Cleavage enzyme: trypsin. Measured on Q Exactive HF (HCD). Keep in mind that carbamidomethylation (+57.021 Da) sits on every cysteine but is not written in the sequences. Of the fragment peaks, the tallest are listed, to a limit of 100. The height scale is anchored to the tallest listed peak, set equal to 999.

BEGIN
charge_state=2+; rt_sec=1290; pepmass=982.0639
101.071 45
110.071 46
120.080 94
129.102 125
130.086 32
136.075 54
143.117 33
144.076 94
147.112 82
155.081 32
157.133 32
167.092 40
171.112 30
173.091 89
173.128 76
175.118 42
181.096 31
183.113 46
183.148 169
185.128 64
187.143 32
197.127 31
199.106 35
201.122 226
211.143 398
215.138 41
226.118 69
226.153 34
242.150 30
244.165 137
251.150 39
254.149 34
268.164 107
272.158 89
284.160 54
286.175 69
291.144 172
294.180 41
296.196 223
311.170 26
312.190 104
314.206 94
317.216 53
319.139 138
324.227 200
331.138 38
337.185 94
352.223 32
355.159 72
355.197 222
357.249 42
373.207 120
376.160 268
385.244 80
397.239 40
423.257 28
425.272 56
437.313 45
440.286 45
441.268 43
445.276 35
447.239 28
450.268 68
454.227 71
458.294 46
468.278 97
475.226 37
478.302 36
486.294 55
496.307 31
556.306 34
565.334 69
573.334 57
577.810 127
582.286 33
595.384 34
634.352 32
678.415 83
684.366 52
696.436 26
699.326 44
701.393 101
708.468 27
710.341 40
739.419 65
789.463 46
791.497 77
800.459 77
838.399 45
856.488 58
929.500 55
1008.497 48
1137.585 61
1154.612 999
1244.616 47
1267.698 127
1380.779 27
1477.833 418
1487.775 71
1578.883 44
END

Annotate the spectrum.
101.071 → imm Q
129.102 → y1-H2O
130.086 → y1-NH3
143.117 → GL-CO internal
147.112 → y1
155.081 → AT-H2O internal
157.133 → LA-CO internal
171.112 → GL internal
173.091 → AT internal
173.128 → a2
181.096 → TP-H2O internal
183.113 → b2-H2O
183.148 → PL-CO internal
185.128 → LA internal
199.106 → TP internal
201.122 → b2
211.143 → PL internal
226.118 → PQ internal
254.149 → SLA-H2O internal
268.164 → LAT-H2O internal
272.158 → SLA internal
286.175 → LAT internal
294.180 → TPL-H2O internal
296.196 → b3-H2O
312.190 → TPL internal
314.206 → b3
317.216 → y3
324.227 → PLL internal
355.159 → PQE internal
357.249 → a4
373.207 → SLAT internal
385.244 → b4
425.272 → TPLL internal
445.276 → y4
454.227 → PQEV internal
458.294 → a5
468.278 → b5-H2O
486.294 → b5
556.306 → y5-NH3
565.334 → b6-H2O
573.334 → y5
577.810 → y10++
582.286 → PQEVQ internal
634.352 → y11++
678.415 → b7-H2O
684.366 → y6-NH3
701.393 → y6
710.341 → PQEVQQ internal
739.419 → y13++
791.497 → b8-H2O
800.459 → y7
929.500 → y8
1137.585 → y10-NH3
1154.612 → y10
1267.698 → y11
1380.779 → y12
1477.833 → y13
1578.883 → y14

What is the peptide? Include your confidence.
LSLATPLLPQEVQQQGLK
Estimated probability: 99%

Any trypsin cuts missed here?
No missed sites.

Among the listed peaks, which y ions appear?
y1, y3, y4, y5, y6, y7, y8, y10, y11, y12, y13 and y14.